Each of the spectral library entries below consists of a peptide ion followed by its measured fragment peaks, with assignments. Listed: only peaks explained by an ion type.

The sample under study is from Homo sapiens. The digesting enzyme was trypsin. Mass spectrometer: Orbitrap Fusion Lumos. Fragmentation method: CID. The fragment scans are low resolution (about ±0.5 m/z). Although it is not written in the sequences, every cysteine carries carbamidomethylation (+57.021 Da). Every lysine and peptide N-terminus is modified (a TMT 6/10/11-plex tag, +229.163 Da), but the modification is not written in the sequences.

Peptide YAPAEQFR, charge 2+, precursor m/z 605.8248
175.12 = 52 "y_1+";
305.16 = 111 "y_2-NH3+";
365.21 = 196 "a_1+";
393.26 = 643 "b_1+";
432.15 = 105 "y_3-H2O+";
436.32 = 201 "a_2+";
450.17 = 650 "y_3+";
464.28 = 973 "b_2+";
596.98 = 559 "parent-H2O++";
632.39 = 373 "b_4+";
733.44 = 68 "a_5+";
747.38 = 999 "y_6+";
748.21 = 61 "y_6+ isotope";
761.43 = 867 "b_5+";
818.41 = 886 "y_7+";
871.42 = 52 "b_6-H2O+";
889.49 = 517 "b_6+";
1036.49 = 291 "b_7+"
ID confidence: 99%